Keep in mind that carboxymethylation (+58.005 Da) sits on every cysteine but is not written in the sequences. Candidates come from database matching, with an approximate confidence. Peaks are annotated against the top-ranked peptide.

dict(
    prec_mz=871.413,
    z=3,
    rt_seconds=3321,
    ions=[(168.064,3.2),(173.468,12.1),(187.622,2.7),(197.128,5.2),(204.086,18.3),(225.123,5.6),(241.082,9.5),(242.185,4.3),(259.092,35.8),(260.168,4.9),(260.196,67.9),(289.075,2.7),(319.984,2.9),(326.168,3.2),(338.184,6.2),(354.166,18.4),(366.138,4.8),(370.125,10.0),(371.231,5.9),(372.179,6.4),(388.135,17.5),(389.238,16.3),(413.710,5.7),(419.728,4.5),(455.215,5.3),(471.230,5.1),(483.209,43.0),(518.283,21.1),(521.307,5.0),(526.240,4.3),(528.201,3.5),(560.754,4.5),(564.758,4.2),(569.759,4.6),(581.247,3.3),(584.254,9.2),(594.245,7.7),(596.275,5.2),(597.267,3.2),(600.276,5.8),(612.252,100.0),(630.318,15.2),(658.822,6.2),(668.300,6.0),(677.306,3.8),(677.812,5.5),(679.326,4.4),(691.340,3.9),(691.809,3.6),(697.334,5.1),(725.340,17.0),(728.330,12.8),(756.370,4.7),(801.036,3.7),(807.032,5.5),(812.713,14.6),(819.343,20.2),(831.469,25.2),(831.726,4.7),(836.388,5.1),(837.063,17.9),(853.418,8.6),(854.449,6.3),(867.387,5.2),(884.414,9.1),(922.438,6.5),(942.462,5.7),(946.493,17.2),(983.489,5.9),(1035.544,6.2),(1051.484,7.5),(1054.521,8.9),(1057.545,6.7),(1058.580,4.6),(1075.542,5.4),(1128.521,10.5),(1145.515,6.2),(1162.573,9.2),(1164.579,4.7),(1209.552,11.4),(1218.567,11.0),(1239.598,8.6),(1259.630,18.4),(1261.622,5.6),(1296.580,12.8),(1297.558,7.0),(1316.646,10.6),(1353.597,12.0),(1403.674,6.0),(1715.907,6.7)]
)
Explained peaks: y2 = 260.20, y7 = 831.47, y11 = 1259.63, y8 = 946.49, y11(2+) = 630.32, b14 = 1296.58, b15 = 1353.60, b13 = 1209.55, y12 = 1316.65, y10 = 1162.57, b11 = 1051.48, y9-H2O = 1057.55, b10 = 922.44, y12(2+) = 658.82, y13 = 1403.67, b15-H2O(2+) = 668.30, b15(2+) M+1 = 677.81, y9 = 1075.54, b13-H2O(2+) = 596.28, b5 = 471.23, y4 = 521.31, b12(2+) = 569.76, b12-H2O(2+) = 560.75, y2-H2O = 242.19, b11(2+) = 526.24, b15(2+) = 677.31
Putative IDs: {"AGDARPGPAEESASGPSEDPNVNFLK": "firm"}
Modifications: none
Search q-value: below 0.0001
Source protein: Sequestosome-1 (SQSTM1, A0A8D1QN41)
Organism: Sus scrofa
Neutral mass: 2611.217 Da
Stretches of unproven order: A1-R5, P6-E10, P20-V22, N23-F24, L25-K26

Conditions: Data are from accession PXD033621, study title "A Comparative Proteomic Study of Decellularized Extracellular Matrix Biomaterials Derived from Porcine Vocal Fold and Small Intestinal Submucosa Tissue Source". The material is from Sus scrofa. Conditions of this sample: material: vocal fold; treatment: decellularized. The proteins underwent trypsin digestion. The peptides were measured on Orbitrap Fusion.